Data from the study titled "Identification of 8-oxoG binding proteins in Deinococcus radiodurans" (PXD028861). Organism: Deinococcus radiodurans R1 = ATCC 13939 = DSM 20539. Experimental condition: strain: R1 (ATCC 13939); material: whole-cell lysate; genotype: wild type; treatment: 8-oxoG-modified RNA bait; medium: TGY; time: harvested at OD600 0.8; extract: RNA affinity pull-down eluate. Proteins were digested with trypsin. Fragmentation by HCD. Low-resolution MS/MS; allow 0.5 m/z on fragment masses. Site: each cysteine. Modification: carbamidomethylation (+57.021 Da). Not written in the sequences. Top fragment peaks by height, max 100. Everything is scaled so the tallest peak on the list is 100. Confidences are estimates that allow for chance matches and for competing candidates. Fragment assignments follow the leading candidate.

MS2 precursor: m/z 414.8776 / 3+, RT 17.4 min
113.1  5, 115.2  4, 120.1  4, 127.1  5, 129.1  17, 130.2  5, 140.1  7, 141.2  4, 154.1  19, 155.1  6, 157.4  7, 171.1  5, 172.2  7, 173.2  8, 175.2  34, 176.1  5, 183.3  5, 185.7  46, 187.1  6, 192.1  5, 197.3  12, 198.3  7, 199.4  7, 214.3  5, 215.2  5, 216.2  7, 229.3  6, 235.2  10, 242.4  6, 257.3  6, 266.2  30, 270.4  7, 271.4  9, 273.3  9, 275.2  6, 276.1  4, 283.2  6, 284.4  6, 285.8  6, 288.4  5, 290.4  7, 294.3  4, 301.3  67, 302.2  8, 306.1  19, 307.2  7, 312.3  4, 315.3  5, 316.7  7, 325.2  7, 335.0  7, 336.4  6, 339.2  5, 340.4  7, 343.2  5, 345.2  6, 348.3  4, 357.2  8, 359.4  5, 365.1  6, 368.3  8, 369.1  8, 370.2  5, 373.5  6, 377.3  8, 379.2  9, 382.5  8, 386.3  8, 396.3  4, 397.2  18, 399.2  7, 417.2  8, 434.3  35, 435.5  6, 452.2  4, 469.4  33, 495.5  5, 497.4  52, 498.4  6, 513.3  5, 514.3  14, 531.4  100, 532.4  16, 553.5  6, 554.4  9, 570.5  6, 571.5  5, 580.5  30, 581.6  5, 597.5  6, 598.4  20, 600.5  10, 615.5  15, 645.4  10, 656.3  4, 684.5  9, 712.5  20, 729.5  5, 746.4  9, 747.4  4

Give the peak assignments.
175.2: y1, 377.3: y3, 434.3: y4, 531.4: y5, 266.2: y5^2, 645.4: y6, 746.4: y7, 214.3: b2, 301.3: b3, 497.4: b5, 598.4: b6, 712.5: b7, 514.3: y5-NH3, 197.3: b2-NH3, 580.5: b6-H2O, 129.1: a1, 273.3: a3, 469.4: a5, 435.5: y4 iso1, 498.4: b5 iso1, 532.4: y5 iso1, 581.6: b6-H2O iso1, 747.4: y7 iso1

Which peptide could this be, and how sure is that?
#1 RGSPVTNPGSDR (prob. 99%)

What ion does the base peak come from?
At m/z 531.4 the ion is y5, which denotes the last 5 residues (PGSDR), charge 1+.

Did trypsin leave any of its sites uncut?
Missed after R1; count 1.

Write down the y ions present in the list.
y1, y3, y4, y5, y6 and y7.